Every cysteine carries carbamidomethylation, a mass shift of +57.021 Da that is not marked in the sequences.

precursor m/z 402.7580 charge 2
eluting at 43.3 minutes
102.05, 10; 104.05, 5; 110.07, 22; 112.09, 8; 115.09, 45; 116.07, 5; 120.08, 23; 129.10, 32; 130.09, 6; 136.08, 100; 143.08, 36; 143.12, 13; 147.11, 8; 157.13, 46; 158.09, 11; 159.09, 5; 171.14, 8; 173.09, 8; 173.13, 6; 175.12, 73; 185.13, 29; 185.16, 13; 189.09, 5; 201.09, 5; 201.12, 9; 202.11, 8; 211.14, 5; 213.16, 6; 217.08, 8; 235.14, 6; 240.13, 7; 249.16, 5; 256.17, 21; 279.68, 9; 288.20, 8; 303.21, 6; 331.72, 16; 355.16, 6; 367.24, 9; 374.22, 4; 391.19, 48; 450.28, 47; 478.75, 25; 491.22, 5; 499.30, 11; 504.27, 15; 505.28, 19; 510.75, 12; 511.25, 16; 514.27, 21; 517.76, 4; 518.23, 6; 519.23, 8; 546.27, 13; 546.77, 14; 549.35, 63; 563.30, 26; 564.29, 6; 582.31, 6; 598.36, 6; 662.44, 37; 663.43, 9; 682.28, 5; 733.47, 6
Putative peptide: AALVFKR
Match confidence: very strong
Mods: none; Molecular formula: C38H65N11O8; Mass error: -0.4 ppm; Matched intensity: 37%; Observed mass: 803.501 Da
Ion assignments: 175.12: y1 | 303.21: y2 | 450.28: y3 | 549.35: y4 | 662.44: y5 | 331.72: y5^2 | 733.47: y6 | 367.24: y6^2 | 143.08: b2 | 256.17: b3 | 158.09: y1-17 | 115.09: a2 | 112.09: immonium R-17 | 120.08: immonium F

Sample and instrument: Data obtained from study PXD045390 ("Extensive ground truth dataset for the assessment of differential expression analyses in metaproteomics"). Protease: trypsin. Precursors were fragmented using HCD; instrument: Orbitrap Exploris 480.